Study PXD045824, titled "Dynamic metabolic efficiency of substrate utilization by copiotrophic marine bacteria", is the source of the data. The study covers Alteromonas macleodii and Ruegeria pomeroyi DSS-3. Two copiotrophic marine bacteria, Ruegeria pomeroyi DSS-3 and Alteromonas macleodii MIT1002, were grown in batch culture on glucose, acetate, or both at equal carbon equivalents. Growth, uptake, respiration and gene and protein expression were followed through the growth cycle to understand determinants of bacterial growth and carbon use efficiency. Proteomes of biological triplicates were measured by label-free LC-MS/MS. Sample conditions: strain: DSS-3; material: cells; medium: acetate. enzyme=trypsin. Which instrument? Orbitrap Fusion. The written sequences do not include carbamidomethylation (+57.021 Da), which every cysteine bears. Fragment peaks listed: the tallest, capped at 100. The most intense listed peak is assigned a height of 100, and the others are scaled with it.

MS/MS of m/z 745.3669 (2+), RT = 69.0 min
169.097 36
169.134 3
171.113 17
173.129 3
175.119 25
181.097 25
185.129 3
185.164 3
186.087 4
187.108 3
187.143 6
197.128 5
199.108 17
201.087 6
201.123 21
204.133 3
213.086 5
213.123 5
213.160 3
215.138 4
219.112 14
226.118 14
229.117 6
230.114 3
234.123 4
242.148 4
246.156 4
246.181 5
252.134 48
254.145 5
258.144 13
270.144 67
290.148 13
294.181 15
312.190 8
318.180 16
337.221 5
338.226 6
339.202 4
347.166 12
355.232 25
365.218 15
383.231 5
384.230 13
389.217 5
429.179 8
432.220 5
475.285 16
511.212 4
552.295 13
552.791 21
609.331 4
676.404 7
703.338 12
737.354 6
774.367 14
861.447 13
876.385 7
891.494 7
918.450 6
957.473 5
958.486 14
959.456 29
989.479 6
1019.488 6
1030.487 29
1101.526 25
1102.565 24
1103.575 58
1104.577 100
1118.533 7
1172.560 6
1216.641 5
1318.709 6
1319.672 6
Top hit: AVFAAAGQAVQEGDR, strong, 90%
Modified residues: none
Calculated monoisotopic mass: 1488.7321 Da
Error: -8.6 ppm
Explained intensity: 20%
Backbone bonds with an ion: 10 of 14
Protein match: Methylcrotonyl-CoA carboxylase, alpha subunit (mccA, Q5LPR0)
Order not shown by the fragments: A1-V2, G7-Q8, V10-E12
Identified fragments: 175.119 is y1, 290.148 is y2, 347.166 is y3, 703.338 is y6, 774.367 is y7, 959.456 is y9, 1030.487 is y10, 1101.526 is y11, 1172.560 is y12, 171.113 is b2, 318.180 is b3, 389.217 is b4